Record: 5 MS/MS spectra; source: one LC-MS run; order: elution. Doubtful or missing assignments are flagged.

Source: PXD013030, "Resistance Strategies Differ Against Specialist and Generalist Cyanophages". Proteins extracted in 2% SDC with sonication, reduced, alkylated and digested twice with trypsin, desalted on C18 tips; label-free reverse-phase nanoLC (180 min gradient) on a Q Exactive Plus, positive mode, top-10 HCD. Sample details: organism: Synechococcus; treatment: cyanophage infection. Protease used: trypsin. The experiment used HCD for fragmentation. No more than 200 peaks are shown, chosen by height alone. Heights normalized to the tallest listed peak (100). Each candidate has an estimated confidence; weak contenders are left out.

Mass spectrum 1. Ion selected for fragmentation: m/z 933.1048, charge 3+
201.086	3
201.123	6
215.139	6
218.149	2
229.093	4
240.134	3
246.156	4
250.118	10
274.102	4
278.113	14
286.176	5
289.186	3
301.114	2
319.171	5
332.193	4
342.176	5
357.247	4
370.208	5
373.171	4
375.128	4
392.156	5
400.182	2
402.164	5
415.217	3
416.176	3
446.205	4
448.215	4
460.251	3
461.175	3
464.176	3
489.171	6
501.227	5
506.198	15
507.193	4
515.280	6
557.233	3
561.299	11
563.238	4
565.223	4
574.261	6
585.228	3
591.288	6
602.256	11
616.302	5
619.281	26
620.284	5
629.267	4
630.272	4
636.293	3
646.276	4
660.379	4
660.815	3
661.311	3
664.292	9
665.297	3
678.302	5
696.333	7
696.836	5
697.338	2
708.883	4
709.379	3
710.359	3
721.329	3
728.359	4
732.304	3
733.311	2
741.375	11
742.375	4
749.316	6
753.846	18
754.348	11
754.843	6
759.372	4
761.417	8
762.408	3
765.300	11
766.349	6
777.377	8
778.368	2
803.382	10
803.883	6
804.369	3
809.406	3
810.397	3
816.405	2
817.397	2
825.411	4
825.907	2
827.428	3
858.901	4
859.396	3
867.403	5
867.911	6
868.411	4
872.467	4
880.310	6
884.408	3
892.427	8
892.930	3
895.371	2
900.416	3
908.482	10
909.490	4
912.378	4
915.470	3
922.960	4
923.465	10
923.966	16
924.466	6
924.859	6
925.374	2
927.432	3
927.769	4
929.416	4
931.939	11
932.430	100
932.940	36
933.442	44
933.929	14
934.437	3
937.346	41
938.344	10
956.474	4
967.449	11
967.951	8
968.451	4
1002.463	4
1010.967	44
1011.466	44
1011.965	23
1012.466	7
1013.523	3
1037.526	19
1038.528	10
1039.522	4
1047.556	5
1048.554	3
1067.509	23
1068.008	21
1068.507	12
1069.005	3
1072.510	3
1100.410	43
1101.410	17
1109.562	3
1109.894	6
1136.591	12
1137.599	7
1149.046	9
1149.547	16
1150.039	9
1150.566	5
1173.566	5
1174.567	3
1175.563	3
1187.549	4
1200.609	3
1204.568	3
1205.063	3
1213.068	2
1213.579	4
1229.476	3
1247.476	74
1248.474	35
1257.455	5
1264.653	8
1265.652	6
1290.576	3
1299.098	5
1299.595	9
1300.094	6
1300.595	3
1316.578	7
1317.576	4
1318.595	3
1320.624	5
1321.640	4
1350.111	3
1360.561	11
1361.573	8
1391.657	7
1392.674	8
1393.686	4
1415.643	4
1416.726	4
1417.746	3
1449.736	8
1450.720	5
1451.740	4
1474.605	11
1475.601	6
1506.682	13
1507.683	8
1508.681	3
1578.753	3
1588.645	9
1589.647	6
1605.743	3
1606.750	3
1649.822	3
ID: VTGDQYISAEQVN[+0.9840]AFC[+57.0215]GSKPEPEAAK
Assignment confidence: near certain, 99%
Mods: deamidation on N13 and carbamidomethylation on C16; Mass error: +0.5 ppm; Explained intensity: 32%; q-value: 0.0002; Observed mass: 2796.293 Da
Fragment ions: 201.123 b2, 218.149 y2, 240.134 b3-H2O, 274.102 internal TGD, 289.186 y3, 301.114 internal GDQ, 370.208 internal GSKP, 373.171 b4, 402.164 internal TGDQ, 416.176 internal SAEQ, 464.176 internal GDQY, 501.227 b5, 515.280 y5, 636.293 a6, 646.276 b6-H2O, 660.815 y12(2+), 661.311 y12(2+) iso1, 664.292 b6, 665.297 b6 iso1, 696.333 y13(2+), 696.836 y13(2+) iso1, 697.338 y13(2+) iso2, 741.375 y7, 742.375 y7 iso1, 753.846 y14(2+), 754.348 y14(2+) iso1, 759.372 b7-H2O, 777.377 b7, 803.382 y15(2+), 803.883 y15(2+) iso1, 858.901 y16-NH3(2+), 859.396 y16-NH3(2+) iso1, 867.403 y16(2+), 867.911 y16(2+) iso1, 868.411 y16(2+) iso2, 927.432 precursor-NH3(3+), 927.769 precursor-NH3(3+) iso1, 967.449 y18(2+), 967.951 y18(2+) iso1, 968.451 y18(2+) iso2, 1010.967 y19(2+), 1011.466 y19(2+) iso1, 1011.965 y19(2+) iso2, 1012.466 y19(2+) iso3, 1013.523 y10, 1067.509 y20(2+), 1068.008 y20(2+) iso1, 1068.507 y20(2+) iso2, 1069.005 y20(2+) iso3, 1149.046 y21(2+), 1149.547 y21(2+) iso1, 1150.039 y21(2+) iso2, 1173.566 y11, 1174.567 y11 iso1, 1175.563 y11 iso2, 1213.068 y22(2+), 1213.579 y22(2+) iso1, 1290.576 b24(2+), 1299.098 y24(2+), 1299.595 y24(2+) iso1, 1300.094 y24(2+) iso2, 1300.595 y24(2+) iso3, 1320.624 y12, 1391.657 y13, 1506.682 y14, 1507.683 y14 iso1, 1508.681 y14 iso2, 1605.743 y15, 1606.750 y15 iso1

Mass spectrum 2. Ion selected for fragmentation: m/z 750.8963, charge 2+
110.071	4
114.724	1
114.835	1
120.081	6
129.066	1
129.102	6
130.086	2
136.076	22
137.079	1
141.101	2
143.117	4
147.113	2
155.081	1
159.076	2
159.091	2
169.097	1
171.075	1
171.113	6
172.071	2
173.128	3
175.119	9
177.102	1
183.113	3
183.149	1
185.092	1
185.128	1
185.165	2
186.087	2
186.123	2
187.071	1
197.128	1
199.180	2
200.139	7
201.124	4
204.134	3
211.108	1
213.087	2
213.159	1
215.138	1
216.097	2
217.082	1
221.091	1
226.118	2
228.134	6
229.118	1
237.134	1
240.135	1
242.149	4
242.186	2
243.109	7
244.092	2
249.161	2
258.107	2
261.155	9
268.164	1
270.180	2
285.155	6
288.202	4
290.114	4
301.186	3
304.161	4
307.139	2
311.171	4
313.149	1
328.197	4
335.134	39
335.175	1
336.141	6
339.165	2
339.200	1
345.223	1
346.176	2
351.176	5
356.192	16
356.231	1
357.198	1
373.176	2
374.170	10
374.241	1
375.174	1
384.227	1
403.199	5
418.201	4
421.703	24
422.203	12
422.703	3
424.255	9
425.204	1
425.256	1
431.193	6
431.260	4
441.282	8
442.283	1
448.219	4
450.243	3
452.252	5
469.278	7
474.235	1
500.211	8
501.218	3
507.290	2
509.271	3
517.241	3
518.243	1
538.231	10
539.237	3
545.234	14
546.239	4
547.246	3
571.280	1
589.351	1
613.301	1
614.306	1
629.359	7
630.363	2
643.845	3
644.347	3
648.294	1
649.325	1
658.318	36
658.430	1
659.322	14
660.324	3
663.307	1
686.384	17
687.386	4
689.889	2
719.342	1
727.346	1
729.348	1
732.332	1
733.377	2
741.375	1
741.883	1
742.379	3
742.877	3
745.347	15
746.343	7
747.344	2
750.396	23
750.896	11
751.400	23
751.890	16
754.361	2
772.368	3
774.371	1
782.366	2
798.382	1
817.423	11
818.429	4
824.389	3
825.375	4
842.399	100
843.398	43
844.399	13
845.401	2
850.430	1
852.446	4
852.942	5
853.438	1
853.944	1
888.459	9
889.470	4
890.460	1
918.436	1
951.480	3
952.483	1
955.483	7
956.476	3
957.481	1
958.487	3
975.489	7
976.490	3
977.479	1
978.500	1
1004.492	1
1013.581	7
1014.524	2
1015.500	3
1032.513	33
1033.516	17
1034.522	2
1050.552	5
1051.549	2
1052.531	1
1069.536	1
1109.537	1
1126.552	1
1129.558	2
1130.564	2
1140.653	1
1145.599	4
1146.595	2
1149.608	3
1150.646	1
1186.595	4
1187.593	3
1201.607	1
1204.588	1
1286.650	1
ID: none found
Observed mass: 1499.778 Da

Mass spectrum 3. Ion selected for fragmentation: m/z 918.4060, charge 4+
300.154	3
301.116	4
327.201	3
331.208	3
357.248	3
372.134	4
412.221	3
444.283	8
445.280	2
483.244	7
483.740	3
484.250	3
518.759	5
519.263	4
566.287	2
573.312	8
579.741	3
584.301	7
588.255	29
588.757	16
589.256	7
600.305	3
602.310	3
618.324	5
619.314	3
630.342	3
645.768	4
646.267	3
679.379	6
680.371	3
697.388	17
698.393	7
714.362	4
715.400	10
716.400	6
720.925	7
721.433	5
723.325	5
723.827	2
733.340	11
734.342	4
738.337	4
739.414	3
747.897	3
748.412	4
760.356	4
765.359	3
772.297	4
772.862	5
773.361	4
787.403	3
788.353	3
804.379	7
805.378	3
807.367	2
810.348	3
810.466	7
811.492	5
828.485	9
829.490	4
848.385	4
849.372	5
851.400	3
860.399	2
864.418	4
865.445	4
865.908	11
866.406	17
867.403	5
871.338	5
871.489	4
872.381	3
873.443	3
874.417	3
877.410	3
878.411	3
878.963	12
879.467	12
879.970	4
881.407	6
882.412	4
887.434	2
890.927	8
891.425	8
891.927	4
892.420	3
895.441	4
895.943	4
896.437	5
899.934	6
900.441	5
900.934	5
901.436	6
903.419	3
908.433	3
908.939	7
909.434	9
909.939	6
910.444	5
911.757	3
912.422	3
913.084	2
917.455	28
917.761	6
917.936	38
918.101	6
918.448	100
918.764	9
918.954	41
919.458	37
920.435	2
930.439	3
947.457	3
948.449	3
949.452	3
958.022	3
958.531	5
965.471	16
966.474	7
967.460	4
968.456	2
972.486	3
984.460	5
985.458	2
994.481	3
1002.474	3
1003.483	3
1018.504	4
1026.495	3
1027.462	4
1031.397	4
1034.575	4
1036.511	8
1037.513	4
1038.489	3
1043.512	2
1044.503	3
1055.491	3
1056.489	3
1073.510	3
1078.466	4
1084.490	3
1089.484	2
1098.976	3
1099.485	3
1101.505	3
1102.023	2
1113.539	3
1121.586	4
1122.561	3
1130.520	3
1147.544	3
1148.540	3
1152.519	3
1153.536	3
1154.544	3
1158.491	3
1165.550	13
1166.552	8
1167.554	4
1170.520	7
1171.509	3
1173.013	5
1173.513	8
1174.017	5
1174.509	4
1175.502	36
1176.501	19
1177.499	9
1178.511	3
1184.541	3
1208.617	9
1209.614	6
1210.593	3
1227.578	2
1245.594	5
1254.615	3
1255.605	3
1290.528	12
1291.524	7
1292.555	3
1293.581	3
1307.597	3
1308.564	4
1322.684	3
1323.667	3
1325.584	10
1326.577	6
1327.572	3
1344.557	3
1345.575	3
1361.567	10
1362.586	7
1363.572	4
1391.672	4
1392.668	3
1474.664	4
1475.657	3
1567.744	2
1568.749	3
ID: TPFGSFTQVAEC[+57.0215]PNC[+57.0215]GGTGQVIADPC[+57.0215]NAC[+57.0215]GGQGVR via the M+1 peak
Assignment confidence: very likely, 85%
Mods: carbamidomethylation on C12, carbamidomethylation on C15, carbamidomethylation on C26 and carbamidomethylation on C29; Explained intensity: 30%; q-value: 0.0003; Observed mass: 3669.595 Da (M+1 peak)
Fragment ions: 300.154 internal VAE, 331.208 y3, 372.134 internal C[+57.0215]PN, 573.312 y6, 579.741 y11-NH3(2+), 588.255 y11(2+), 588.757 y11(2+) iso1, 589.256 y11(2+) iso2, 645.768 y12(2+), 646.267 y12(2+) iso1, 733.340 y7, 734.342 y7 iso1, 738.337 b7, 804.379 y8, 805.378 y8 iso1, 848.385 b8-H2O, 849.372 b8-NH3, 851.400 y16(2+), 866.406 b8, 867.403 b8 iso1, 947.457 b9-H2O, 948.449 b9-NH3, 949.452 b9-NH3 iso1, 965.471 b9, 966.474 b9 iso1, 1018.504 b10-H2O, 1036.511 b10, 1037.513 b10 iso1, 1147.544 b11-H2O, 1148.540 b11-H2O iso1, 1165.550 b11, 1166.552 b11 iso1, 1167.554 b11 iso2, 1173.013 y23(2+), 1173.513 y23(2+) iso1, 1174.017 y23(2+) iso2, 1174.509 y23(2+) iso3, 1175.502 y11, 1176.501 y11 iso1, 1177.499 y11 iso2, 1178.511 y11 iso3, 1290.528 y12, 1291.524 y12 iso1, 1308.564 b12-NH3, 1325.584 b12, 1326.577 b12 iso1, 1327.572 b12 iso2, 1361.567 y13, 1474.664 y14, 1475.657 y14 iso1

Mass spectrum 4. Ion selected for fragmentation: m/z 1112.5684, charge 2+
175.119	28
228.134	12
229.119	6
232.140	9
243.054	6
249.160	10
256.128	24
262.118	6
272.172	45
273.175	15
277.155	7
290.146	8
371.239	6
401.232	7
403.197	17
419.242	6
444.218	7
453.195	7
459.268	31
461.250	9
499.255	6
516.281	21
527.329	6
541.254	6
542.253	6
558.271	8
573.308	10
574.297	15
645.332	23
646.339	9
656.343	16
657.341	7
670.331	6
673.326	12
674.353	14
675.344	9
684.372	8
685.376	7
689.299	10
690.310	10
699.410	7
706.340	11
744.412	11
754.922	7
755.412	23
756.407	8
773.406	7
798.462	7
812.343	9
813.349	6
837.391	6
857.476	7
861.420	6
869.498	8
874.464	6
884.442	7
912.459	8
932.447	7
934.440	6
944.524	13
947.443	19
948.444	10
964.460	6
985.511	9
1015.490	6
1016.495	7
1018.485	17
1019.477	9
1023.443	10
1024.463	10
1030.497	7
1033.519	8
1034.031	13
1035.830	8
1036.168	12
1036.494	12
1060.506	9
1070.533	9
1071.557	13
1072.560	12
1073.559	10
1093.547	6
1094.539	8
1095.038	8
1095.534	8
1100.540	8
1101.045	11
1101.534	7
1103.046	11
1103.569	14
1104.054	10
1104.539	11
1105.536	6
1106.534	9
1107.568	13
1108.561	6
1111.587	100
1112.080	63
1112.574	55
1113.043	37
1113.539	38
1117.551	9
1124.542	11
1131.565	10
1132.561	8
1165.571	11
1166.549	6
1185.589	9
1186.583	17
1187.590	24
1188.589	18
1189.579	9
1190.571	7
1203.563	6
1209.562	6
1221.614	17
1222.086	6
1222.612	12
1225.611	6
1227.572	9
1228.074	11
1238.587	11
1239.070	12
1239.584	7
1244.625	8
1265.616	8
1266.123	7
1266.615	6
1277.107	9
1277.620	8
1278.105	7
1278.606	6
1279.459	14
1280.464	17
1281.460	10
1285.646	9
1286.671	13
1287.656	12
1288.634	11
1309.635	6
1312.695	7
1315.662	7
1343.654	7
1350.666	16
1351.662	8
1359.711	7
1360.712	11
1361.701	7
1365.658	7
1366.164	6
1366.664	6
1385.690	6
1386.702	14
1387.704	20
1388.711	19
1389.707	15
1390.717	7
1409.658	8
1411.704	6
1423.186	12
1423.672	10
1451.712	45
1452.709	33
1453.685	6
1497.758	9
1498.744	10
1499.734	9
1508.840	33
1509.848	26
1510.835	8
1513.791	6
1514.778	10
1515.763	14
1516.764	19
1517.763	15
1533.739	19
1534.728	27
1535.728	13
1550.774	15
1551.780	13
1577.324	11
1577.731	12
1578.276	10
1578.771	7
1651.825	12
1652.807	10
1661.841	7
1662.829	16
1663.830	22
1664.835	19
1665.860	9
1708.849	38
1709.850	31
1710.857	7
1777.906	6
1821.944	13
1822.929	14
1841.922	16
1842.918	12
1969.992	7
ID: [+57.0215]-TPFLGTVTENYSLVADGGIGR
Assignment confidence: likely, 80%
Observed mass: 2223.122 Da
Fragment ions: 175.119 y1, 228.134 a2, 232.140 y2, 256.128 b2, 403.197 b3, 459.268 y5, 516.281 b4, 573.308 b5, 574.297 y6, 645.332 y7, 646.339 y7 iso1, 656.343 b6-H2O, 657.341 b6-H2O iso1, 674.353 b6, 744.412 y8, 755.412 b7-H2O, 773.406 b7, 857.476 y9, 874.464 b8, 944.524 y10, 985.511 b9-H2O, 1033.519 y20(2+), 1100.540 b10-NH3, 1101.534 b10-NH3 iso1, 1103.569 precursor-H2O(2+), 1107.568 y11, 1117.551 b10, 1221.614 y12, 1222.612 y12 iso1, 1350.666 y13, 1351.662 y13 iso1, 1451.712 y14, 1452.709 y14 iso1, 1533.739 y15-NH3, 1550.774 y15, 1551.780 y15 iso1, 1651.825 y16, 1708.849 y17, 1709.850 y17 iso1, 1710.857 y17 iso2, 1821.944 y18

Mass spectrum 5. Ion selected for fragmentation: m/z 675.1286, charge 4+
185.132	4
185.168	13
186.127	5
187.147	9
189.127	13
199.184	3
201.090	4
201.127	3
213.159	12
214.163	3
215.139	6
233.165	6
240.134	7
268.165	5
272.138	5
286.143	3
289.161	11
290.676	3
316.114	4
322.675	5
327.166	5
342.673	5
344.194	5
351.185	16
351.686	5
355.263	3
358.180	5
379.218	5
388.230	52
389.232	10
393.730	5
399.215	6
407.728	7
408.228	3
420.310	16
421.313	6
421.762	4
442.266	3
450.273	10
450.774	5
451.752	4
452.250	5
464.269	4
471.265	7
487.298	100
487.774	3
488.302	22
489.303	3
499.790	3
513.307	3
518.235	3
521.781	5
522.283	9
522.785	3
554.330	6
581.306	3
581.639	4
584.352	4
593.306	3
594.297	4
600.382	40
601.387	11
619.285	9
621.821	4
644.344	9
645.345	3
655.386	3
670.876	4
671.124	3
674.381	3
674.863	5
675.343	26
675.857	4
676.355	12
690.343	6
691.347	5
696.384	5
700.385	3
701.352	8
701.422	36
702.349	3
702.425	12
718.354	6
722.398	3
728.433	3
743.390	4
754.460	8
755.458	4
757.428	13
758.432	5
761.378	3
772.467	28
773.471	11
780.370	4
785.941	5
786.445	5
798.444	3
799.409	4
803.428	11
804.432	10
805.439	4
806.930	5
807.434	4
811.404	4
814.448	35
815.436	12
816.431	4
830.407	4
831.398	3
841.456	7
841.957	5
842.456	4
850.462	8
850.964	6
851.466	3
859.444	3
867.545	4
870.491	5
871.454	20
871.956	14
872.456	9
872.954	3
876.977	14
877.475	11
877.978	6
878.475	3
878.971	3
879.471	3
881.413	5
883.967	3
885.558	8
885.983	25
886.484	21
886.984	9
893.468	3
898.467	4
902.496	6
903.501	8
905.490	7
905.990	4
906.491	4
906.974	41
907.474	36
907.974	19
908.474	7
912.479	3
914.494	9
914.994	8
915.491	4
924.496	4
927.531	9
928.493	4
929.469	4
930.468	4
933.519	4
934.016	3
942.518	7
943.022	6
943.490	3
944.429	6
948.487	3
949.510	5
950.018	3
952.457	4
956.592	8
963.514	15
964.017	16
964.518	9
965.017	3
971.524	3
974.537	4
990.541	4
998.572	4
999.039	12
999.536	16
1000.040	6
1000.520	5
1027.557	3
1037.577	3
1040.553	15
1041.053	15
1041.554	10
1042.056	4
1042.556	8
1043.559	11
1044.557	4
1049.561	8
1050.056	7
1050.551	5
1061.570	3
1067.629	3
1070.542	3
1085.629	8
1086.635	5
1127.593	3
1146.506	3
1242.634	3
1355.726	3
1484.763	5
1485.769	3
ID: TGK[+57.0215]PLM[+15.9949]IIAEDIEKEALATLVVNR
Assignment confidence: toss-up, 55%
Other contenders: [+57.0215]-TGKPLM[+15.9949]IIAEDIEKEALATLVVNR, long shot, 10%
The doubt is over which residue is modified.
Observed mass: 2696.485 Da
Fragment ions under the best match: 213.159 internal LV, 214.163 internal LV iso1, 215.139 internal TL, 272.138 y2-NH3, 289.161 y2, 316.114 internal AED, 327.166 b3-NH3, 342.673 b6-NH3(2+), 344.194 b3, 351.185 b6(2+), 351.686 b6(2+) iso1, 358.180 internal PLM[+15.9949], 388.230 y3, 389.232 y3 iso1, 399.215 b7-NH3(2+), 407.728 b7(2+), 408.228 b7(2+) iso1, 442.266 internal KEAL, 464.269 b8(2+), 471.265 internal PLM[+15.9949]I, 487.298 y4, 488.302 y4 iso1, 489.303 y4 iso2, 499.790 b9(2+), 554.330 b5, 581.306 b15(3+), 581.639 b15(3+) iso1, 600.382 y5, 601.387 y5 iso1, 621.821 b11(2+), 655.386 internal PLM[+15.9949]IIA, 728.433 y13(2+), 754.460 y7-H2O, 755.458 y7-H2O iso1, 772.467 y7, 773.471 y7 iso1, 785.941 y14(2+), 786.445 y14(2+) iso1, 806.930 b14(2+), 807.434 b14(2+) iso1, 814.448 b7, 841.456 y15-H2O(2+), 841.957 y15-H2O(2+) iso1, 842.456 y15-H2O(2+) iso2, 850.462 y15(2+), 850.964 y15(2+) iso1, 851.466 y15(2+) iso2, 867.545 y8-H2O, 871.454 b15(2+), 871.956 b15(2+) iso1, 872.456 b15(2+) iso2, 872.954 b15(2+) iso3, 876.977 y16-H2O(2+), 877.475 y16-H2O(2+) iso1, 877.978 y16-H2O(2+) iso2, 878.475 y16-H2O(2+) iso3, 885.558 y8, 885.983 y16(2+), 886.484 y16(2+) iso1, 886.984 y16(2+) iso2, 898.467 b16-NH3(2+), 906.974 b16(2+), 907.474 b16(2+) iso1, 907.974 b16(2+) iso2, 908.474 b16(2+) iso3, 927.531 b8, 933.519 y17-H2O(2+), 934.016 y17-H2O(2+) iso1, 942.518 y17(2+), 943.022 y17(2+) iso1, 956.592 y9, 963.514 b17(2+), 964.017 b17(2+) iso1, 964.518 b17(2+) iso2, 965.017 b17(2+) iso3, 998.572 b9, 999.039 b18(2+), 999.536 b18(2+) iso1, 1000.040 b18(2+) iso2, 1040.553 b19-H2O(2+), 1041.053 b19-H2O(2+) iso1, 1041.554 b19-H2O(2+) iso2, 1042.056 b19-H2O(2+) iso3, 1049.561 b19(2+), 1050.056 b19(2+) iso1, 1050.551 b19(2+) iso2, 1067.629 y10-H2O, 1085.629 y10, 1086.635 y10 iso1, 1242.634 b11, 1355.726 b12, 1484.763 b13, 1485.769 b13 iso1